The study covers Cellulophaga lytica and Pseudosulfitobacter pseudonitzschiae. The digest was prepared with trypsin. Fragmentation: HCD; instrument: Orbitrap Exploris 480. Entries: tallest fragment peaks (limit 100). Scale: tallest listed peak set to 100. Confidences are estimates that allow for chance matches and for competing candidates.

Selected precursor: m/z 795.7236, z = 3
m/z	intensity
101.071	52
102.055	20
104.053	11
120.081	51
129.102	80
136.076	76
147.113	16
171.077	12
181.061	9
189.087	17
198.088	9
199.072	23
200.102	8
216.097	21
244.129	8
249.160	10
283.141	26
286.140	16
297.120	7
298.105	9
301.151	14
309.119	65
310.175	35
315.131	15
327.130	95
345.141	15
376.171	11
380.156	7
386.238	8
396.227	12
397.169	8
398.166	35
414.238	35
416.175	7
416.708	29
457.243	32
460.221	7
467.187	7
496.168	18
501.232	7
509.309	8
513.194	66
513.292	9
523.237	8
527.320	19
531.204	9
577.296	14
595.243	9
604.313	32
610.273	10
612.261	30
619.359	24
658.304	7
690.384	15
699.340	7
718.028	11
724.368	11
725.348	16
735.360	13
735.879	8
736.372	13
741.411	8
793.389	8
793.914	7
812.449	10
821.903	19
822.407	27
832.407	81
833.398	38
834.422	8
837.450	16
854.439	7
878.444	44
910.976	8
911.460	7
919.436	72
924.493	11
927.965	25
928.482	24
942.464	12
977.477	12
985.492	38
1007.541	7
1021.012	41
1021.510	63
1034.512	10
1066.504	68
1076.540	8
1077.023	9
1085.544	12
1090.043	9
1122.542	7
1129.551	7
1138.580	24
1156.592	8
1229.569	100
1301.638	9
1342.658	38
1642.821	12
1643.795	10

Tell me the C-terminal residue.
K, that is, lysine.

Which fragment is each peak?
- y1, 147.11
- y2, 310.18
- y3, 457.24
- y4, 604.31
- y5, 735.36
- y6, 832.41
- y6^2, 416.71
- y7, 919.44
- y7^2, 460.22
- y8, 1066.50
- y9, 1229.57
- y10, 1342.66
- y11^2, 735.88
- y12^2, 793.39
- y13^2, 821.90
- y14^2, 878.44
- y16^2, 985.49
- y17^2, 1021.01
- b3, 345.14
- b4, 416.18
- b5, 531.20
- b11, 1156.59
- y1-18, 129.10
- y18-17^2, 1076.54
- b2-18, 199.07
- b3-18, 327.13
- b4-18, 398.17
- b5-18, 513.19
- b6-18, 612.26
- b7-18, 725.35
- b11-18, 1138.58
- b12-18, 1301.64
- a1, 102.06
- a2, 189.09
- int SQ-18, 198.09
- int QA, 200.10
- int SQ, 216.10
- int DK, 244.13
- int ADV, 286.14
- int GDK, 301.15
- int QAD, 315.13
- int PMF, 376.17
- int IGDK, 414.24
- int PMFF, 523.24
- imm Q, 101.07
- imm M, 104.05
- imm F, 120.08
- imm Y, 136.08
- y13^2 isotope, 822.41
- y17^2 isotope, 1021.51

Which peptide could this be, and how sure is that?
ESQADVIGDKIYFSPMFFYK, probability 99%

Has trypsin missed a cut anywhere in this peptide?
1 missed: after K10.